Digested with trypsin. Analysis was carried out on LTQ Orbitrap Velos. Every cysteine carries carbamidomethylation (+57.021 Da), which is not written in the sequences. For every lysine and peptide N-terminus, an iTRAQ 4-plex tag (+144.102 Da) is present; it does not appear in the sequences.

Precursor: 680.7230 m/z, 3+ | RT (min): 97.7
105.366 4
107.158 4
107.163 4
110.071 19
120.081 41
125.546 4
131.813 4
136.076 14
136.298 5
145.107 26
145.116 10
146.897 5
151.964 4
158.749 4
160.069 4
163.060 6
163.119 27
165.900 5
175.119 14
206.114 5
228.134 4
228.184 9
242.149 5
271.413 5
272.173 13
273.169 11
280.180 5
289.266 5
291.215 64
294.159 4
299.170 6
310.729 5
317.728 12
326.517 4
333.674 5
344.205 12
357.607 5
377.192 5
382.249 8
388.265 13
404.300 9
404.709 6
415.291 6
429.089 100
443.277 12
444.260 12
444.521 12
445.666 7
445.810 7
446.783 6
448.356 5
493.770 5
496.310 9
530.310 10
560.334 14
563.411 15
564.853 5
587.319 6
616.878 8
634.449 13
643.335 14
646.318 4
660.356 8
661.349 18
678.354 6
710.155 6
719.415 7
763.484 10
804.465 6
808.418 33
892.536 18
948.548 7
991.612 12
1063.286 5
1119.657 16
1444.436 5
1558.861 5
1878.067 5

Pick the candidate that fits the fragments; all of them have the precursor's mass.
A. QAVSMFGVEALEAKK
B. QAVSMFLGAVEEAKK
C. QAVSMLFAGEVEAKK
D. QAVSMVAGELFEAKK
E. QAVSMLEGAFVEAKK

B
Totals of matched b and y ions: 13 for A, 18 for B, 15 for C, 11 for D and 11 for E.

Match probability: 99%
Fragment annotation: imm. F (120.08), cleaved tag (145.11), int(GAV) (228.13), int(LGA) (242.15), b1 (273.17), y1 (291.22), y3^2 (317.73), b2 (344.21), y4^2 (382.25), b3 (443.28), y6^2 (496.31), b4 (530.31), y8^2 (560.33), y2 (563.41), y9^2 (616.88), y3 (634.45), b5-H2O (643.34), b5 (661.35), y4 (763.48), b6 (808.42), y5 (892.54), y6 (991.61), y8 (1119.66)